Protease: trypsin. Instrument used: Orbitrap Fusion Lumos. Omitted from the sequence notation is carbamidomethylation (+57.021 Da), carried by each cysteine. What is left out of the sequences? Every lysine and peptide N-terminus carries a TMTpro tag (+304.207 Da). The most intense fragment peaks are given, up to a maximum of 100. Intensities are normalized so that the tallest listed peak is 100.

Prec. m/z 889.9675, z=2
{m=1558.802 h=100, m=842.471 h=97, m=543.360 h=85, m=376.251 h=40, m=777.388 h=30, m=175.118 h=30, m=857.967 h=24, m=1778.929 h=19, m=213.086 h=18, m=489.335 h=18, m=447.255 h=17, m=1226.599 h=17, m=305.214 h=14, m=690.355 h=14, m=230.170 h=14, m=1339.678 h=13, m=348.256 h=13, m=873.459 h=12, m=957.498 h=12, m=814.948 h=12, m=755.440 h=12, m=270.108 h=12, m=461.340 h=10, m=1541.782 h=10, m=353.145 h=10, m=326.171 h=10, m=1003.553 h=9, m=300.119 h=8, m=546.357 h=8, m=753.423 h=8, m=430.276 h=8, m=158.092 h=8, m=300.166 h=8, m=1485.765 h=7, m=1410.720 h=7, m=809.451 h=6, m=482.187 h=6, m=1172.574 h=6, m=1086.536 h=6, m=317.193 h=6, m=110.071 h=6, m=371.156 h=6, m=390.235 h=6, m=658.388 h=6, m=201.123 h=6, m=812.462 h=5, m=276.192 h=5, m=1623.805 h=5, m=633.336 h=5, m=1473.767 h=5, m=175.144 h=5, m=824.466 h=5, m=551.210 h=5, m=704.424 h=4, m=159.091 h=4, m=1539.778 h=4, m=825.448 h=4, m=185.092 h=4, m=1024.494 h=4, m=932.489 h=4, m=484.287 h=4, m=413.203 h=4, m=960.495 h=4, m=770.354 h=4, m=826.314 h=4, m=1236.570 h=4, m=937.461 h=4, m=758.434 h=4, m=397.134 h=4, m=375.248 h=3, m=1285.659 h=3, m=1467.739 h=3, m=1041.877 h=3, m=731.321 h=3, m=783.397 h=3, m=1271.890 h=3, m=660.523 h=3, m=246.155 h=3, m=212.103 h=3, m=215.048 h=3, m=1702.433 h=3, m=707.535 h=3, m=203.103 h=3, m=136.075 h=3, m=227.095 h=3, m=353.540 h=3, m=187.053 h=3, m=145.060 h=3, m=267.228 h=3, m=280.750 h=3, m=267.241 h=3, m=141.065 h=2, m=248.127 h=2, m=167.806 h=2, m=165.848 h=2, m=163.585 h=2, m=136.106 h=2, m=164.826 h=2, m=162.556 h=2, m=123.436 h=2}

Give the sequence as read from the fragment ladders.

For precursor m/z 889.9675 and charge 2+: neutral mass 1777.920 Da.

In the y series, reading runs from the C-terminus and begins at water plus a proton (19.018):
y1 175.118: +156.100 = R
y2 246.155: +71.037 = A
y3 317.193: +71.038 = A
y4 430.276: +113.083 = L/I
y5 543.360: +113.084 = L/I
y6 658.388: +115.028 = D
y7 755.440: +97.052 = P
y8 842.471: +87.031 = S
y9 957.498: +115.027 = D
y10 1086.536: +129.038 = E
Step from the final y ion to the whole peptide (MH+): 692.39 = a gap of unknown composition

Series: b; read from: N-terminus; start: a proton (1.007):
b1 376.251: +375.244 = A with the terminal +304.21
b2 489.335: +113.084 = L/I
b3 546.357: +57.022 = G
b? 937.461: +391.104 = a gap of unknown composition
b? 1024.494: +87.033 = S
b? 1236.570: +212.076 = a gap, perhaps D + P

Across the two ladders, b 546.357 to the complement of y 1086.536: 147.04 = M(+15.99)

The matched sequence, AIGM(ox)EDSPDLLAAR, has a theoretical mass of 1777.920 Da. These steps cannot tell L from I.

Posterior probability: 99%
Interpreted peaks: y1 (175.12), y2 (246.16), y3 (317.19), y4 (430.28), y5 (543.36), y6 (658.39), y7 (755.44), y8 (842.47), y9 (957.50), y10 (1086.54), b1 (376.25), b2 (489.34), b3 (546.36), b6 (937.46), b7 (1024.49), b9 (1236.57), y1-17 (158.09), y3-17 (300.17), y8-18 (824.47), y8-17 (825.45), y12-64 (1226.60), y13-64 (1339.68), b5-64 (758.43), b6-64 (873.46), b7-64 (960.50), b9-64 (1172.57), b10-64 (1285.66), a1 (348.26), a2 (461.34), precursor-64^2 (857.97), precursor (1778.93), DSP internal (300.12), PDL internal (326.17), SPDL internal (413.20), intact tag (305.21)